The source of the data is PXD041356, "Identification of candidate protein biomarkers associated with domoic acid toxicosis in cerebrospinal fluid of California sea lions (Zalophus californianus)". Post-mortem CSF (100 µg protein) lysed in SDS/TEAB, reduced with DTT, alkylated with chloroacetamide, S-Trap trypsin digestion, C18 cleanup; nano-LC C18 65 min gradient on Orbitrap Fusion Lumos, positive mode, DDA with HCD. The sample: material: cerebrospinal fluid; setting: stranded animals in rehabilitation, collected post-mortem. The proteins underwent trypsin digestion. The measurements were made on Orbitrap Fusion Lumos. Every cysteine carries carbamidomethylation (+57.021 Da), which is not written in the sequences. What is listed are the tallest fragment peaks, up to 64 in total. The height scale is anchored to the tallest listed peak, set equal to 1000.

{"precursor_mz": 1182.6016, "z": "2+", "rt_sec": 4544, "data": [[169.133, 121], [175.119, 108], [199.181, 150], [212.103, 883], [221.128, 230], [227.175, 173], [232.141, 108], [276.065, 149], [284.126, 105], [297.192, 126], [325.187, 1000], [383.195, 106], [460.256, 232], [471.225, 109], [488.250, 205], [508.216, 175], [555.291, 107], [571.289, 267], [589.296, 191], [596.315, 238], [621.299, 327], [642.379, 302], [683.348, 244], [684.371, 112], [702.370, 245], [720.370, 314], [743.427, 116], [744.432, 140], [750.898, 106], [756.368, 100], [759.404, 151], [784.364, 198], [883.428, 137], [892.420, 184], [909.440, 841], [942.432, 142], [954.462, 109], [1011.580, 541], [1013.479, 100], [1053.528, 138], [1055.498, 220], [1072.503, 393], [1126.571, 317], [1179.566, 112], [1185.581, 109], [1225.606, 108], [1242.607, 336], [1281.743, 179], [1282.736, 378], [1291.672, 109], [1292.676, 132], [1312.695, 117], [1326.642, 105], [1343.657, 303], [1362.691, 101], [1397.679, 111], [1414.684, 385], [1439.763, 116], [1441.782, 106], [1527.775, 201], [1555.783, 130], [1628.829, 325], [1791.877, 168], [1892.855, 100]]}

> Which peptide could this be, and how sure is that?
TFPNLYTLATGLYPESHGIVGN [near certain]

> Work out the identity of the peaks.
596.315 -> y6 | 683.348 -> y7 | 909.440 -> y9 | 1072.503 -> y10 | 1185.581 -> y11 | 1242.607 -> y12 | 1343.657 -> y13 | 1414.684 -> y14 | 1527.775 -> y15 | 1628.829 -> y16 | 1791.877 -> y17 | 1292.676 -> b12 | 892.420 -> y9-NH3 | 1326.642 -> y13-NH3 | 1397.679 -> y14-NH3 | 555.291 -> b5-H2O | 221.128 -> a2 | 325.187 -> internal-PNL | 488.250 -> internal-PNLY | 508.216 -> internal-PESHG | 589.296 -> internal-PNLYT | 621.299 -> internal-PESHGI